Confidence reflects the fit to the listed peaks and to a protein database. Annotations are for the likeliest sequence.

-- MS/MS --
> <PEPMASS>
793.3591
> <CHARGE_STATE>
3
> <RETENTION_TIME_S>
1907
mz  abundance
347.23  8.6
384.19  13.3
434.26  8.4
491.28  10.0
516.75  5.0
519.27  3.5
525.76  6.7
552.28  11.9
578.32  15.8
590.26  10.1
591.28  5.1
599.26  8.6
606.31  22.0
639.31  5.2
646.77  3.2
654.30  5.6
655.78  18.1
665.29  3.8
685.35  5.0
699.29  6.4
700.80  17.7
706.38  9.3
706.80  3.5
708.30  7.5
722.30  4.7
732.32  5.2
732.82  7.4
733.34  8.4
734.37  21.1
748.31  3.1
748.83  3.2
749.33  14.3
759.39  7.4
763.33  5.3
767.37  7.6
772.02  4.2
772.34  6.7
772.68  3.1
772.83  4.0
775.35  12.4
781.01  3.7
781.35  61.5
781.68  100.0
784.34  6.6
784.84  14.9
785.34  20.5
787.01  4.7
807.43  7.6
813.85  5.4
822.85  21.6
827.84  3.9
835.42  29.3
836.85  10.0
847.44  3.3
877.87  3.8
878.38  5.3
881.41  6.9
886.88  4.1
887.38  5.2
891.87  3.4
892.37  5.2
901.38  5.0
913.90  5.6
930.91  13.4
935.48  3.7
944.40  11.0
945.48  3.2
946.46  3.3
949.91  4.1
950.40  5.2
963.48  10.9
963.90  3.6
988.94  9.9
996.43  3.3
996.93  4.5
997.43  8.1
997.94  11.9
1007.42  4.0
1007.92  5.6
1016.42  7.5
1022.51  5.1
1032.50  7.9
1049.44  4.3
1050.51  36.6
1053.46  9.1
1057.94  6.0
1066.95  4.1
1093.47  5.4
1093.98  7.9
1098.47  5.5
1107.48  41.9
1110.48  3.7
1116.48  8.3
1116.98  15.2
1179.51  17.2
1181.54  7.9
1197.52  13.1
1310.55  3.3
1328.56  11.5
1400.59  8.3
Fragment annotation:
ion	m/z
y3 +TVK	347.23
y4 +S	434.26
y5 +G	491.28
y6 +S[+27.9949]	606.31
y7 +Q	734.37
y8 +T	835.42
y9 +Q	963.48
y10 +S	1050.51
y10 2+	525.76
y11 2+ +M	591.28
y15 2+	749.33
y19 2+	913.90
y21 2+ +PA	997.94
b4	384.19
b6 +PA	552.28
b7 +S	639.31
b9 +GA	767.37
b10 +N	881.41
b12 +GD	1053.46
b13 +G	1110.48
b14 +S	1197.52
b15 +M	1328.56
y9-H2O	945.48
y10-H2O	1032.50
y10-H2O 2+	516.75
y13-H2O 2+	654.30
y21-H2O 2+	988.94
b14-H2O	1179.51
b15-H2O	1310.55
First choice: APNTPASGANGDGSMSQTQS[+27.9949]GSTVK, probability 80%; or APNTPASGANGDGSMSQT[+27.9949]QSGSTVK, probability 10%
The doubt is over which residue is modified.
Organism: Achromobacter lyticus; Neutral mass: 2377.055 Da

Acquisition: Source species: Mus musculus. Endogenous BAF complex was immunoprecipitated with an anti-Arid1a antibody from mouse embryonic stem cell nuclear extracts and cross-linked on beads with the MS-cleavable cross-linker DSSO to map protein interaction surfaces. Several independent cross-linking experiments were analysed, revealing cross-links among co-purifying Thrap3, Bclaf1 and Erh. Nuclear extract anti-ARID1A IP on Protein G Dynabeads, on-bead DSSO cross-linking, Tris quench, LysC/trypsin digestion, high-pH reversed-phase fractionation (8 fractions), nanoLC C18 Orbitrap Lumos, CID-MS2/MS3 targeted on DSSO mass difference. Sample conditions: strain: mouse embryonic stem cells; material: nuclear extract; treatment: DSSO cross-linking; extract: anti-ARID1A immunoprecipitation, high-pH reversed-phase fractionated. The proteins were cleaved with trypsin. The peptide ions were fragmented by CID; the mass spectrometer was Orbitrap Fusion Lumos.